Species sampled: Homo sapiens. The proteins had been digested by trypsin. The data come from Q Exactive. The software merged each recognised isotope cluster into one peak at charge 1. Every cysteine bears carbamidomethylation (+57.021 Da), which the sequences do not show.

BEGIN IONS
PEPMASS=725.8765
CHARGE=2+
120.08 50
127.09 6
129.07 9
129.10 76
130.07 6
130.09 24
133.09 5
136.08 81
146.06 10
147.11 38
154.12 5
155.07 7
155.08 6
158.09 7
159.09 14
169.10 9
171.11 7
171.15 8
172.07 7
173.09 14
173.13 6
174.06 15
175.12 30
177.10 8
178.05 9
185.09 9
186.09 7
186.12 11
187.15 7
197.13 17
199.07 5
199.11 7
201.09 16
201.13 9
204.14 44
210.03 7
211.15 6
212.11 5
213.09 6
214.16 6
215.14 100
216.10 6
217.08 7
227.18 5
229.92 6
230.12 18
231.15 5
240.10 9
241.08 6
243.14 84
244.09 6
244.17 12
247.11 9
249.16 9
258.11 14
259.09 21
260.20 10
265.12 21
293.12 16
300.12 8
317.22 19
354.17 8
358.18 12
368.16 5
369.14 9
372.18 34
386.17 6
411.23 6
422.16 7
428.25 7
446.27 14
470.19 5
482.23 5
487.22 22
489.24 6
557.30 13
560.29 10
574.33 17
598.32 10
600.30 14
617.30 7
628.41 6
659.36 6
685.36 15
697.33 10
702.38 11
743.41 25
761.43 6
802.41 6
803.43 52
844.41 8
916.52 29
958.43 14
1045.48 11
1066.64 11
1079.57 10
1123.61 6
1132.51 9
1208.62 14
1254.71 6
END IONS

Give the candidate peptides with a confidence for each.
LEEYLTQQEIGK (99%)

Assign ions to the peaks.
y1-H2O: 129.10
y1-NH3: 130.09
Y immonium: 136.08
y1: 147.11
internal IG: 171.11
y2-H2O: 186.12
y2: 204.14
internal TQ-H2O: 212.11
a2: 215.14
internal TQ: 230.12
internal QE-H2O: 240.10
internal EE-H2O: 241.08
b2: 243.14
internal QE: 258.11
internal EE: 259.09
internal EY-CO: 265.12
internal EY: 293.12
y3: 317.22
b3-H2O: 354.17
internal TQQ: 358.18
internal QQE-H2O: 368.16
b3: 372.18
internal QQE: 386.17
internal EEY: 422.16
y4-H2O: 428.25
y4: 446.27
internal TQQE: 487.22
y5-NH3: 557.30
y5: 574.33
y6-NH3: 685.36
y6: 702.38
y7: 803.43
y8: 916.52
y9: 1079.57
y10: 1208.62

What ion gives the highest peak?
m/z 215.14 is identified as a2, representing the first 2 residues (LE), charge 1+, minus CO.

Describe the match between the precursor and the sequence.
Expected m/z 725.8748; deviation +2.3 ppm.

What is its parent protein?
Ankyrin repeat and LEM domain-containing protein 2 (ANKLE2, Q86XL3), residues 599 to 610.

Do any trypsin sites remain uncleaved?
Count: 0.